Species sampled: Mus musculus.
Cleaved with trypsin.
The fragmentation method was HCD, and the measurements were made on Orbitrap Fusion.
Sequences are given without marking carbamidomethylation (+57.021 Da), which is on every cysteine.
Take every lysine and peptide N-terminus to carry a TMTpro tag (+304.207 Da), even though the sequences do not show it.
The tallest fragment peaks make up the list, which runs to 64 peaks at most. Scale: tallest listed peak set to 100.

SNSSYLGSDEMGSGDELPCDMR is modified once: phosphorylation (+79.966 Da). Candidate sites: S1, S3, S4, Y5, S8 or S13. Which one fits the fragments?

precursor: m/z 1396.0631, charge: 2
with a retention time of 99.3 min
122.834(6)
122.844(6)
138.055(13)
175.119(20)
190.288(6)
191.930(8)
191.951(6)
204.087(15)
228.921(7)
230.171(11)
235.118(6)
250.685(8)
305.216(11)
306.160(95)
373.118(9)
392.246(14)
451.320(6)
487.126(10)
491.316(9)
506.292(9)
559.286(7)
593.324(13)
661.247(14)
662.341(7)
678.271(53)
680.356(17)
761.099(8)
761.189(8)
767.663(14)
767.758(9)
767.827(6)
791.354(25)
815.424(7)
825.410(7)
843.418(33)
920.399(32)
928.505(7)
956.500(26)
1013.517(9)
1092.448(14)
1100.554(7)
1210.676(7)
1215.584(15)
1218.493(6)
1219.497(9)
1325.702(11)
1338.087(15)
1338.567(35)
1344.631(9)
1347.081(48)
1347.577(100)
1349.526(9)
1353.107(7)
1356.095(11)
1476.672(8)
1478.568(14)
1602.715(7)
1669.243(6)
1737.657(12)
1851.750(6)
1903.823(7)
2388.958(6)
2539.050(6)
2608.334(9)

The modification must be on S13, not on S8, to fit b8 at 1100.554, b9 at 1215.584 and b10 at 1344.631. The signal assigned to b5 at 843.418, b6 at 956.500 and b9 at 1215.584 is compatible with S13 and not with Y5. Putting the modification on S13 matches b4 at 680.356, b5 at 843.418 and b6 at 956.500; putting it on S4 does not. SNSSYLGSDEMGS[+79.9663]GDELPCDMR, with S13 as the site.

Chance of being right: 0.99
Peak identities: {"precursor-H3PO4²⁺+i": 1347.58, "y2": 306.16, "y5": 678.27, "precursor-H3PO4²⁺": 1347.08, "b5": 843.42, "y7": 920.40, "b6": 956.50, "y6": 791.35, "y1": 175.12, "b4": 680.36, "b9": 1215.58, "y13-H3PO4": 1478.57, "y5-NH3": 661.25, "b1": 392.25, "y9": 1092.45, "b3": 593.32, "y16-H3PO4": 1737.66, "cleaved tag": 305.22, "y12-H3PO4": 1349.53, "b7": 1013.52, "b10": 1344.63, "b2": 506.29, "internal-PCD": 373.12, "a6": 928.51, "a5": 815.42, "b5-H2O": 825.41, "b8": 1100.55, "b4-H2O": 662.34, "y11-H3PO4": 1218.49}